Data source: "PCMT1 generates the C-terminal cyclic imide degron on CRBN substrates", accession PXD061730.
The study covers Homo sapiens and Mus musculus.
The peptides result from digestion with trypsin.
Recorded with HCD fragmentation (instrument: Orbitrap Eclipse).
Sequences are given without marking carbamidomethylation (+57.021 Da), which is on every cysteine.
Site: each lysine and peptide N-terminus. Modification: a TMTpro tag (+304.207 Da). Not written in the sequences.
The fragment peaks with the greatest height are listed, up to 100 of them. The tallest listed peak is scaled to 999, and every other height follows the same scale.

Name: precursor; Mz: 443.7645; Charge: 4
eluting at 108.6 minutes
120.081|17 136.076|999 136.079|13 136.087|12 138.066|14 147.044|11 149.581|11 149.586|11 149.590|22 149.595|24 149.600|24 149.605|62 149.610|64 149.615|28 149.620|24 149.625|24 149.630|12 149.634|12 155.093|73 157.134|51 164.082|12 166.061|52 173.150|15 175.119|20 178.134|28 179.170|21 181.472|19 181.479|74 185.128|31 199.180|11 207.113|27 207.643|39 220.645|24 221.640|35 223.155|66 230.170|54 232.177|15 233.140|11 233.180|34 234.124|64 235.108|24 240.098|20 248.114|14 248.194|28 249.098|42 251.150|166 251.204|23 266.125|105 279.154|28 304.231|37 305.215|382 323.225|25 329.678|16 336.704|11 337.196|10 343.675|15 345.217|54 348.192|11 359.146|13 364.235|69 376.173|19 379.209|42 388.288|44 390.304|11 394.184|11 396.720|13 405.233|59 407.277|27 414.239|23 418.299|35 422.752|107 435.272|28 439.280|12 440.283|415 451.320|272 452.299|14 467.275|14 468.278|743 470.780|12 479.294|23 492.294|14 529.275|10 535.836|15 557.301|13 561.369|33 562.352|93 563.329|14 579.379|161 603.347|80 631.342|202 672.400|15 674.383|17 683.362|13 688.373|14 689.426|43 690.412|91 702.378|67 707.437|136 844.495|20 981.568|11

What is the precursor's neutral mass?
Taking the proton mass 1.00728 off the m/z and then multiplying by 4 gives 1771.029 Da.

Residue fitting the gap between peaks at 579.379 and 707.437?
The observed gap, 128.058, agrees with the residue mass of glutamine (Q), 128.059.

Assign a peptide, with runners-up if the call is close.
YYALLHQQK, almost certain

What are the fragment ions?
136.076 [imm(Y)], 468.278 [b1], 440.283 [a1], 305.215 [whole tag], 451.320 [y1], 631.342 [b2], 251.150 [internal-LH], 579.379 [y2], 707.437 [y3], 422.752 [y4^2+], 266.125 [internal-HQ], 562.352 [y2-NH3], 690.412 [y3-NH3], 603.347 [a2], 364.235 [internal-LLH], 702.378 [b3], 223.155 [internal-LH-CO], 157.134 [internal-AL-CO], 689.426 [y3-H2O], 379.209 [internal-LHQ], 561.369 [y2-H2O], 185.128 [internal-AL], 435.272 [internal-ALLH], 207.113 [internal-YA-CO], 235.108 [internal-YA], 479.294 [y5^2+], 414.239 [y4-NH3^2+], 844.495 [y4], 674.383 [a3], 535.836 [y6^2+], 492.294 [internal-LLHQ], 470.780 [y5-NH3^2+], 394.184 [internal-HQQ], 348.192 [internal-YAL]

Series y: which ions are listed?
y1, y2, y3, y4, y5 and y6.

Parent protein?
Sodium/calcium exchanger 2 (SLC8A2, Q9UPR5, Homo sapiens), residues 340 to 348; number of other genes with the same peptide: 2.